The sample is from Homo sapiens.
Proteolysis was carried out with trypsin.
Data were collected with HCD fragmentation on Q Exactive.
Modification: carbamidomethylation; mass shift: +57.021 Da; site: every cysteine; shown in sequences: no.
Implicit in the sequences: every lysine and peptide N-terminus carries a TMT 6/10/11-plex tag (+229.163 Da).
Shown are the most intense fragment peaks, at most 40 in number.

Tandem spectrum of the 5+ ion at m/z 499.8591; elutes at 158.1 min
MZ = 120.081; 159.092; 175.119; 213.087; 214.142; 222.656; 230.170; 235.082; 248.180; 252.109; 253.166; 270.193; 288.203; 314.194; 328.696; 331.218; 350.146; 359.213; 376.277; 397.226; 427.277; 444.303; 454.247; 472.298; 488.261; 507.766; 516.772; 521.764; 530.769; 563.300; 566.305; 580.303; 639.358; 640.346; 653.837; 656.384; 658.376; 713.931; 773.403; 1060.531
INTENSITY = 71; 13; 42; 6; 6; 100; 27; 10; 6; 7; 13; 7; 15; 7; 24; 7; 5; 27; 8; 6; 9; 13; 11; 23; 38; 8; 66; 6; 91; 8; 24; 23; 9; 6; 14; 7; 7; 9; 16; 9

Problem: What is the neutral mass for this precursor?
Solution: 2494.259 Da, from (m/z − 1.00728) × 5.

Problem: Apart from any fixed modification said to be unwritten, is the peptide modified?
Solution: Reportable modification: yes; oxidation on M5.

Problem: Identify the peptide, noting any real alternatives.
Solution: EIWDM(ox)FGVFFANHPDLRR
Certainty: high, 90%

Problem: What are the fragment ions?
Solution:
imm(F): 120.081
imm(W): 159.092
y1: 175.119
internal-PD: 213.087
y3-NH3^2: 214.142
y3^2: 222.656
tag ion: 230.170
internal-NH: 252.109
internal-LR: 270.193
y2-NH3: 314.194
y5^2: 328.696
y2: 331.218
internal-HPD: 350.146
b1: 359.213
y6^2: 397.226
y3-NH3: 427.277
y3: 444.303
y7^2: 454.247
b2: 472.298
y9^2: 563.300
y5-NH3: 639.358
y5: 656.384
b3: 658.376
b4: 773.403
b7-CH4SO: 1060.531

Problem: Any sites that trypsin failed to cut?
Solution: Yes; the enzyme missed 1, after R17.